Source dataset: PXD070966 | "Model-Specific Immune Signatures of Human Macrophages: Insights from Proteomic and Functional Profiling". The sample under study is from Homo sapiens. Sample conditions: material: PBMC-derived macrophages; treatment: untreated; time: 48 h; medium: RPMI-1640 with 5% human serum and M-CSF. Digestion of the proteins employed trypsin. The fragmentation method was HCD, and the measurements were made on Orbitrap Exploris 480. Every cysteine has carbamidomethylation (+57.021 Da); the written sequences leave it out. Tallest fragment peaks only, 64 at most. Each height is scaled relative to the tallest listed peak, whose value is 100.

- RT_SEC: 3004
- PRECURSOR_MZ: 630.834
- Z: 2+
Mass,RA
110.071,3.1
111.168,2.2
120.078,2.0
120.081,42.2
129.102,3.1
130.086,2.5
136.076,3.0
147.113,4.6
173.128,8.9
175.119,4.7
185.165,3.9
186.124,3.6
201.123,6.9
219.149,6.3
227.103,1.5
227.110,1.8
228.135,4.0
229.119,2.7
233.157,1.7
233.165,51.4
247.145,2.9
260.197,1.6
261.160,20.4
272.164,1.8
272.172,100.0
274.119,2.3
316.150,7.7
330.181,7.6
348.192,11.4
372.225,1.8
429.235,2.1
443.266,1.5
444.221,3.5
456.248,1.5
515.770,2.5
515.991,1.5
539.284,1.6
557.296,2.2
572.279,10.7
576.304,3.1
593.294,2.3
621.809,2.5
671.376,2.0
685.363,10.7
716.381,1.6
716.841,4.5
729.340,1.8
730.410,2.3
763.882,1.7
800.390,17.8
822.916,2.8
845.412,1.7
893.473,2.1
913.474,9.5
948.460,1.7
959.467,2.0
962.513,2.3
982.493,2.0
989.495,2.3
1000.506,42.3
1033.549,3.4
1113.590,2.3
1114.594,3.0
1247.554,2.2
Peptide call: FLSLDLQGDPR
P(correct): 99%
Mods: none
Cleavages seen: 9 of 10
From protein: Liver carboxylesterase 1 (CES1, P23141)
Location: 303-313
Measured neutral mass: 1259.653 Da
Marked peaks:
175.119	y1 +R
272.172	y2 +P
444.221	y4 +GD
572.279	y5 +Q
685.363	y6 +L
800.390	y7 +D
913.474	y8 +L
1000.506	y9 +S
1113.590	y10 +L
557.296	y10²⁺
261.160	b2 +FL
348.192	b3 +S
576.304	b5 +LD
989.495	b9
982.493	y9-H2O
330.181	b3-H2O
443.266	b4-H2O
671.376	b6-H2O
233.165	a2
173.128	internal LS-CO
201.123	internal LS
229.119	internal LD
316.150	internal SLD
429.235	internal LSLD
120.081	imm F
1114.594	y10 M+1